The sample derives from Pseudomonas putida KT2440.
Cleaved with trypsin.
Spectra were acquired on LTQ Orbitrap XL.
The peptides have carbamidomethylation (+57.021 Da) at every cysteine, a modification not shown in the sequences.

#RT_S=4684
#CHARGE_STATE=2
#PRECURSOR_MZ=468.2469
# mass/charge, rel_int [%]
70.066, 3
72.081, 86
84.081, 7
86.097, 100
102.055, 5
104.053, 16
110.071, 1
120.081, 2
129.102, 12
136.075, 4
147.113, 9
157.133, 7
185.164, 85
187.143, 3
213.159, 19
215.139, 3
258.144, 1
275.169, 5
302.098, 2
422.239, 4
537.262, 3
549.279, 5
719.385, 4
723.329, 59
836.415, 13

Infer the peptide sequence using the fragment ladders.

The precursor at m/z 468.2469 with charge 2+ has a neutral mass of 934.479 Da.

y fragments, read from the C-terminus, starting with one water and one proton (19.018):
y1 147.113: +128.095 = K
y2 275.169: +128.056 = Q
y3 422.239: +147.070 = F
y4 537.262: +115.023 = D
y(n) 723.329: +186.067 = a gap that fits W, or A + D, or E + G (order open)
y(n) 836.415: +113.086 = L/I
From the final y ion to the whole peptide (MH+): 99.07 = V

Sequence with mass gaps: VL{186.067}DFQK. Read L as L or I.

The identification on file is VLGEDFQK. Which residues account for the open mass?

Gap 186.067 -> GE (186.064)
Total: 934.476 Da calculated, 934.479 Da from the precursor.

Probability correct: 0.99
Assigned peaks:
147.11 → y1
275.17 → y2
422.24 → y3
537.26 → y4
723.33 → y6
836.42 → y7
213.16 → b2
129.10 → y1-H2O
258.14 → y2-NH3
185.16 → a2
302.10 → internal-GED
72.08 → immonium V
84.08 → immonium K-NH3
86.10 → immonium L/I
102.06 → immonium E
120.08 → immonium F